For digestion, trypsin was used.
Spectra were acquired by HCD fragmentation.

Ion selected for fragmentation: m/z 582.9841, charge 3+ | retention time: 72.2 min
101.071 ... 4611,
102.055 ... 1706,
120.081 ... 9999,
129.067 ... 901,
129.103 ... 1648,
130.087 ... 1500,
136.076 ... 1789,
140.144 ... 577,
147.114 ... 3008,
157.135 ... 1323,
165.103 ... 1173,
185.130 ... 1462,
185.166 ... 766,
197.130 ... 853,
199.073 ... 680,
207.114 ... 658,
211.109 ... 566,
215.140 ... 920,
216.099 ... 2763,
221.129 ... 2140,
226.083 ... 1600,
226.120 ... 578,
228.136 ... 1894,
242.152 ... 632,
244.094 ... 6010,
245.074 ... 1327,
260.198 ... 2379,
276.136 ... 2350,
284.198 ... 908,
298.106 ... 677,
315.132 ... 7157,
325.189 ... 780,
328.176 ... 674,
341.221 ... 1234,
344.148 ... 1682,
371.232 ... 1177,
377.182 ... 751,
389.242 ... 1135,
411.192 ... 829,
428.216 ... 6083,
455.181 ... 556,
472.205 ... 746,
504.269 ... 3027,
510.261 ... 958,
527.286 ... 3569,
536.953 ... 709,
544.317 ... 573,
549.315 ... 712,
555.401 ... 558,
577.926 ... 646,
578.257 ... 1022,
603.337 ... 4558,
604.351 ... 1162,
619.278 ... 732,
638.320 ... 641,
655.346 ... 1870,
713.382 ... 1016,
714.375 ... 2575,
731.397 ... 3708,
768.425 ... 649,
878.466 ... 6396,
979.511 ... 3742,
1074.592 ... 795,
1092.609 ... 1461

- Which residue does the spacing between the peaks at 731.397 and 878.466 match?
  Peak-to-peak difference 147.069; matches phenylalanine (F), residue mass 147.068.

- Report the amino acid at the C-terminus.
  Lysine (K).

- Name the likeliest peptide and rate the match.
  NEALVQLTFQVDEIK
Conf.: confident, 99%

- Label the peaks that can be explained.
  * 120.08 = immonium F
* 315.13 = b3+
* 878.47 = y7+
* 428.22 = b4+
* 244.09 = b2+
* 101.07 = immonium Q
* 603.34 = y5+
* 979.51 = y8+
* 731.40 = y6+
* 527.29 = b5+
* 504.27 = y4+
* 147.11 = y1+
* 216.10 = a2+
* 714.38 = y6-NH3+
* 260.20 = y2+
* 276.14 = internal FQ
* 228.14 = internal VQ
* 655.35 = b6+
* 102.06 = immonium E
* 344.15 = internal VDE
* 129.10 = y1-H2O+
* 226.08 = b2-H2O+
* 130.09 = y1-NH3+
* 185.13 = internal AL
* 1092.61 = y9+
* 157.14 = internal AL-CO
* 341.22 = internal LVQ
* 371.23 = y3-H2O+
* 389.24 = y3+
* 713.38 = y6-H2O+
* 510.26 = b5-NH3+
* 215.14 = internal LT
* 284.20 = internal ALV
* 197.13 = internal LT-H2O
* 411.19 = b4-NH3+
* 1074.59 = y9-H2O+
* 377.18 = internal TFQ
* 472.21 = internal QVDE
* 298.11 = b3-NH3+
* 768.43 = b7+
* 638.32 = b6-NH3+
* 242.15 = internal QL

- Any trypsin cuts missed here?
  No.

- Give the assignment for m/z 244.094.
  m/z 244.094 represents b2+, namely the first 2 residues (NE), charge 1+.